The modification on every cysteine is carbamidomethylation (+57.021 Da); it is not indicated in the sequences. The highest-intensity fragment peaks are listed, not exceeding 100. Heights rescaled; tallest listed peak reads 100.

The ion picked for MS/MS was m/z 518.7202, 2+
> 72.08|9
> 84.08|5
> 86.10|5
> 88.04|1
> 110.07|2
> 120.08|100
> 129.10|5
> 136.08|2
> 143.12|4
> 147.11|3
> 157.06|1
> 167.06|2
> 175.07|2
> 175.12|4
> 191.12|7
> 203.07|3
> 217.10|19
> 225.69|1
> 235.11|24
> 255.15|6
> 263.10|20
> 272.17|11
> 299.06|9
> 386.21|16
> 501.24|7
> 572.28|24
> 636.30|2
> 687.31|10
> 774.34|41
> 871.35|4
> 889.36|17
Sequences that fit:
  FDSDADNPR (near certain)
Error: +0.1 ppm
Explained intensity: 79%
Cleavages seen: 8 of 8
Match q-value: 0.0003
Measured neutral mass: 1035.426 Da
Peak labels:
y1	175.12
y2	272.17
y3	386.21
y4	501.24
y5	572.28
y6	687.31
y7	774.34
y8	889.36
b2	263.10
y2-NH3	255.15
y8-H2O	871.35
a2	235.11
int. DS-CO	175.07
int. DS	203.07
imm D	88.04
imm F	120.08

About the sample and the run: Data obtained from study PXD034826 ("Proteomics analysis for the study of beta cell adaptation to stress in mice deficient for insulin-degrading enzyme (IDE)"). Species sampled: Mus musculus. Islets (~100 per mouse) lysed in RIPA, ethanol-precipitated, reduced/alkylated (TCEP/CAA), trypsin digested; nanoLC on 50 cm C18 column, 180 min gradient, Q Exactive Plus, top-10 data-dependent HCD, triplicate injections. Recorded for this sample: strain: NOD; material: pancreatic islets. Digestion protease: trypsin. The software merged each recognised isotope cluster into one peak at charge 1.